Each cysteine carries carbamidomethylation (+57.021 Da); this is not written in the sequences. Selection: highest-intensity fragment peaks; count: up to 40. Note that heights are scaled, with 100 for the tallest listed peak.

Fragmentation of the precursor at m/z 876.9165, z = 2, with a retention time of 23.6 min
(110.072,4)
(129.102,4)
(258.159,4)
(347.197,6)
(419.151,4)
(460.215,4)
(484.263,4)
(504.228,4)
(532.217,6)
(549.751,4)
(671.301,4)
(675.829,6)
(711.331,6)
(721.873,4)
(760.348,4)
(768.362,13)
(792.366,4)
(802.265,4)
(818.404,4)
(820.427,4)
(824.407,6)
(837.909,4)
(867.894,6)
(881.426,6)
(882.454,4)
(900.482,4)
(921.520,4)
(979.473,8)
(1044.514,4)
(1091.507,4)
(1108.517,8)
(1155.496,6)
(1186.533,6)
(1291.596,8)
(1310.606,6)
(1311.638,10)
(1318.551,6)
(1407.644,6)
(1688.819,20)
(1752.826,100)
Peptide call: LSSDEIEKM(ox)IEDAEK, fairly high
Theoretical neutral mass: 1751.8135 Da; Mass error: +2.8 ppm; Explained intensity: 50%; Bonds covered: 6 of 14; Residues whose order the peaks leave open: L1-D4, K8-E11, A13-K15
Interpreted peaks:
y1-H2O 129.102
y3 347.197
a5 504.228
b5 532.217
y11(2+) 675.829
p-H2O(2+) 867.894
y8 979.473
y9-CH4SO 1044.514
y9-NH3 1091.507
y9 1108.517
b11 1291.596
p 1752.826

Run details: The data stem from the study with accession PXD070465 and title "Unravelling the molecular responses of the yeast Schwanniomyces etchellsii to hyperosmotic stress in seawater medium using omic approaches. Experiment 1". Sample details: organism: Schwanniomyces etchellsii; strain: CECT 11406; material: yeast cells. The peptides result from digestion with trypsin. Acquisition instrument: TripleTOF 6600+.